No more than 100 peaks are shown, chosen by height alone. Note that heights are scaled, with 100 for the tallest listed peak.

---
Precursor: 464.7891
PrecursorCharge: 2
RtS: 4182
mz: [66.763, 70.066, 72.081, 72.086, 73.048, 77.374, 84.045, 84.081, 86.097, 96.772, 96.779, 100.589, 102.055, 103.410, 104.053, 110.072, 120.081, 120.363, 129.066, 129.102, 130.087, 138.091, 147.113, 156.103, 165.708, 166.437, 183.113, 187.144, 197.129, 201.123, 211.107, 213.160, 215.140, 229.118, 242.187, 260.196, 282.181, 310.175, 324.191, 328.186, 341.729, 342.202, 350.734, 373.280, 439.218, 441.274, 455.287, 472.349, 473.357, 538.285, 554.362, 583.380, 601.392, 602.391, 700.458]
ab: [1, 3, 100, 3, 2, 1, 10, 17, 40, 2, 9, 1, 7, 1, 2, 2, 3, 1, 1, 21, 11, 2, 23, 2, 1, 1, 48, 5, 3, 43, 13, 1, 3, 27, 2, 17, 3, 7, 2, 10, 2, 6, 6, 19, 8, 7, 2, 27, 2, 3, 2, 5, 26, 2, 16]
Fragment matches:
y_1	147.113
y_2	260.196
y_3	373.280
y_4	472.349
y_5	601.392
y_6	700.458
y_6(2+)	350.734
b_2	229.118
b_3	328.186
y_1-H2O	129.102
y_1-NH3	130.087
y_2-H2O	242.187
y_5-H2O	583.380
y_6-H2O(2+)	341.729
b_2-H2O	211.107
b_3-H2O	310.175
b_4-H2O	439.218
b_5-H2O	538.285
a_1	102.055
a_2	201.123
internal VL	213.160
internal EVL-H2O	324.191
internal EVL	342.202
internal VEVL	441.274
internal EVLI	455.287
imm(V)	72.081
imm(E-H2O)	84.045
imm(K-NH3)	84.081
imm(L/I)	86.097
y_4 M+1	473.357
y_5 M+1	602.391
Candidate peptides: {"EVVEVLIK": "99%"}
Mods: none | Molecular formula: C43H77N9O13 | Bonds covered: 6 of 7 | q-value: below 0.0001 | From protein: Sulfate adenylyltransferase (sat, O34764) | Position in protein: 364-371 | Order not shown by the fragments: E1-V2

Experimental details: The study's record names Escherichia coli and Bacillus subtilis subsp. subtilis 6051-HGW. Digestion was done with trypsin. The spectra come from Q Exactive Plus, and fragmentation was by HCD.